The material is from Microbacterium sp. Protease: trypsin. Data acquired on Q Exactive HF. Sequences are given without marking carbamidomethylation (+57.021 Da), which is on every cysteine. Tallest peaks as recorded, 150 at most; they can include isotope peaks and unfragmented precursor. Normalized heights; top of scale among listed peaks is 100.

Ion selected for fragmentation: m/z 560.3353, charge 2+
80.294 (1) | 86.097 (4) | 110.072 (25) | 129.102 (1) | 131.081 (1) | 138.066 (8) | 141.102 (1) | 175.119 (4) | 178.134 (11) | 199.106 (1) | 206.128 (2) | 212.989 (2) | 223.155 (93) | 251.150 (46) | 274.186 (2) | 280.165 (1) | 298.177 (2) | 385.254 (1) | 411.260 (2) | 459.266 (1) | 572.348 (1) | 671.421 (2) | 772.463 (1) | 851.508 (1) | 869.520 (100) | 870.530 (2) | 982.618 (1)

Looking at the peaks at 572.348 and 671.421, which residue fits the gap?
The interval measures 99.073 and matches valine (V), residue mass 99.068.

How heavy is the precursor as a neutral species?
1118.656 Da, which is the difference m/z − 1.00728 multiplied by 2.

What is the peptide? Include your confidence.
HIPTVIVQGR
Conf.: high

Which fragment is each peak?
175.119 y1 | 459.266 y4 | 572.348 y5 | 671.421 y6 | 772.463 y7 | 869.520 y8 | 982.618 y9 | 251.150 b2 | 851.508 y8-H2O | 223.155 a2 | 199.106 PT internal | 280.165 PTV-H2O internal | 298.177 PTV internal | 411.260 IPTV internal | 86.097 L/I immonium | 110.072 H immonium | 870.530 y8+i

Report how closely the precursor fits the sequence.
m/z calculated: 560.3353. Resulting error: 0.0 ppm.

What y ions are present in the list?
y1, y4, y5, y6, y7, y8 and y9.

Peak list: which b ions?
b2.

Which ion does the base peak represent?
The signal at m/z 869.520 corresponds to y8, namely the last 8 residues (PTVIVQGR), charge 1+.